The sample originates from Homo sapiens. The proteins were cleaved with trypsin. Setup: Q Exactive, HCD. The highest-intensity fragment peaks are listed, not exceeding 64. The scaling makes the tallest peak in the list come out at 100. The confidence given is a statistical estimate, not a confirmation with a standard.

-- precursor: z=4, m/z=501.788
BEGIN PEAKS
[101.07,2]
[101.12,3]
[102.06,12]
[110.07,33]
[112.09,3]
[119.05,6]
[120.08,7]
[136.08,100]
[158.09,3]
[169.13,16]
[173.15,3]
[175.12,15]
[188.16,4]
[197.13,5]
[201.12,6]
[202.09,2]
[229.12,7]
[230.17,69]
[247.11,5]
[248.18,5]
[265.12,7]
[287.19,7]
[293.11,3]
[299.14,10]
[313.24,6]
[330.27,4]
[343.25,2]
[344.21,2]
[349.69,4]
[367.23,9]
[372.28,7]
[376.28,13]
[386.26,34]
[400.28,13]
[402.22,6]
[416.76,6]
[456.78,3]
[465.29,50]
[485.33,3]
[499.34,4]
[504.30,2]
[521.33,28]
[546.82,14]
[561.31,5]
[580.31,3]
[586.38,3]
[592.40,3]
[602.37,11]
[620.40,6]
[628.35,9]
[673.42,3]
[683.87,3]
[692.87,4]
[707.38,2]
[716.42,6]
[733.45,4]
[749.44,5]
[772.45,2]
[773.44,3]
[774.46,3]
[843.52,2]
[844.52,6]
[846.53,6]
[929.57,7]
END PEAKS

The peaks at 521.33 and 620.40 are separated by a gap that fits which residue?
Here the gap is 99.07, a match for valine (V) with its residue mass of 99.07.

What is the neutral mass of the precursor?
Multiplying (m/z − 1.00728) by 4 gives a neutral mass of 2003.123 Da.

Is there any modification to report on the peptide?
Yes. Modification list: a TMT 6/10/11-plex tag on K2 and a TMT 6/10/11-plex tag on K12.

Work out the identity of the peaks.
- y1 +R, 175.12
- y5, 733.45
- y5 2+, 367.23
- y6 2+ +V, 416.76
- y7 +P, 929.57
- y7 2+, 465.29
- y8 2+ +Y, 546.82
- y9 2+ +Y, 628.35
- y10 2+ +E, 692.87
- b2 +YK[+229.1629], 521.33
- b3 +V, 620.40
- b4 +E, 749.44
- y1-NH3, 158.09
- y5-NH3, 716.42
- y7-NH3 2+, 456.78
- y10-H2O 2+, 683.87
- b2-NH3, 504.30
- a3, 592.40
- int(PV-CO), 169.13
- int(PV), 197.13
- int(VE-CO), 201.12
- int(VE), 229.12
- int(EY-CO), 265.12
- int(EY), 293.11
- int(K[+229.1629]VE), 586.38
- imm E, 102.06
- imm R-NH3, 112.09
- imm Y, 136.08
- cleaved tag, 230.17

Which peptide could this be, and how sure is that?
YK[+229.1629]VEYYPVSGGK[+229.1629]R 0.99

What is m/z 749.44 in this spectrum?
What appears at m/z 749.44 is b4, namely the first 4 residues (YKVE), charge 1+.